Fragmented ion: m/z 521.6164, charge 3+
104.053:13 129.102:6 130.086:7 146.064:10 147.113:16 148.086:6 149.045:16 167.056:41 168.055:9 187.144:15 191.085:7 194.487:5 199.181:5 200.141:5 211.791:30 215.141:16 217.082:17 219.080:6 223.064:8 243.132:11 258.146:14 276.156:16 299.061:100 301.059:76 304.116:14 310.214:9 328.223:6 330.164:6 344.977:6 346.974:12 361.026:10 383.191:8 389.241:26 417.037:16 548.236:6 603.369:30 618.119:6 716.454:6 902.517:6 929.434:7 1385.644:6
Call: MSSELLDALTILEK - firm
PTMs: none | Monoisotopic mass: 1561.8273 Da | Error: +0.0 ppm | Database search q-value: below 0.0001 | Protein match: Transcription termination/antitermination protein NusA (nusA, P32727) | Neutral mass: 1561.827 Da
Ions assigned: 104.053 Imm-M, 129.102 y1-18, 130.086 y1-17, 147.113 y1, 191.085 a2, 219.080 b2, 258.146 y2-18, 276.156 y2, 304.116 internal-SSE, 310.214 internal-LTI-18, 328.223 internal-LTI, 330.164 internal-SEL, 389.241 y3, 548.236 b5, 603.369 y5, 716.454 y6, 902.517 y8

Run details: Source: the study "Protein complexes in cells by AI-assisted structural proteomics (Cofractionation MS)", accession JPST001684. Taxon: Bacillus subtilis subsp. subtilis str. 168. The sample: strain: 168. Proteins were subjected to digestion with trypsin. For these measurements the instrument was Q Exactive.